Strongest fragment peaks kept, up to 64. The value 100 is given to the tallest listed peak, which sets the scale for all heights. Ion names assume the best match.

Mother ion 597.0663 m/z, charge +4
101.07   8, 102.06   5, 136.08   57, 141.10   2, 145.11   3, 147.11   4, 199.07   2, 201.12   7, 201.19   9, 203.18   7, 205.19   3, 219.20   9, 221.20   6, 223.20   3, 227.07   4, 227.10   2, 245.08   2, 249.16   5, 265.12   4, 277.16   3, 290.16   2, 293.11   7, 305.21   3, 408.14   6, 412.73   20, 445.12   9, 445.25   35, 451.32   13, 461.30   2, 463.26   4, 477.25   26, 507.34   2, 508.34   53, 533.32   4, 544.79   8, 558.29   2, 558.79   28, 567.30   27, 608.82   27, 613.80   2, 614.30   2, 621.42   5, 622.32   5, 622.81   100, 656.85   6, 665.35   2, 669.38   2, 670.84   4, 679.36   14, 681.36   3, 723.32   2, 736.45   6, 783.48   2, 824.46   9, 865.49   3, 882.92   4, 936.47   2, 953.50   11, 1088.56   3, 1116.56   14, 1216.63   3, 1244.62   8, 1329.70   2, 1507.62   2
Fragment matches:
  451.32 y1+ +K(+304.21)
  508.34 y2+ +G
  621.42 y3+ +I
  736.45 y4+ +D
  865.49 y5+ +E
  824.46 b4+
  412.73 b4++
  953.50 b5+ +E
  477.25 b5++
  1116.56 b6+ +Y
  558.79 b6++
  1244.62 b7+ +Q
  622.81 b7++
  679.36 b8++ +L
  882.92 b11++ +YED
  936.47 b5-NH3+
  614.30 b7-NH3++
  670.84 b8-NH3++
  1088.56 a6+
  1216.63 a7+
  227.07 internal DE-H2O
  245.08 internal DE
  249.16 internal LY-CO
  265.12 internal EY-CO
  277.16 internal LY
  293.11 internal EY
  408.14 internal DEY
  101.07 Q immonium
  102.06 E immonium
  136.08 Y immonium
  305.21 tag ion
Top hit: (+304.21)-RFTDEYQLYEDIGK(+304.21) (high)
Modified residues: an iTRAQ 8-plex tag on the N-terminus and an iTRAQ 8-plex tag on K14; Theoretical neutral mass: 2384.2473 Da; Matched intensity: 68%; Backbone bonds with an ion: 10 of 13; Residues whose order the peaks leave open: R1-D4

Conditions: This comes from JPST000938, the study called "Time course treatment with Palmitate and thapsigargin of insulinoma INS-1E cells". The sample originates from Rattus rattus. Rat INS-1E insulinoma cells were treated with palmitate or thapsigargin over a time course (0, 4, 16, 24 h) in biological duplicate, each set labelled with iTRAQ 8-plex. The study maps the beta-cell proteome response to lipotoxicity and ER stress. Recorded for this sample: material: INS-1E insulinoma cells; strain: INS-1E. Digestion of the proteins employed trypsin. Setup: LTQ Orbitrap Velos, HCD.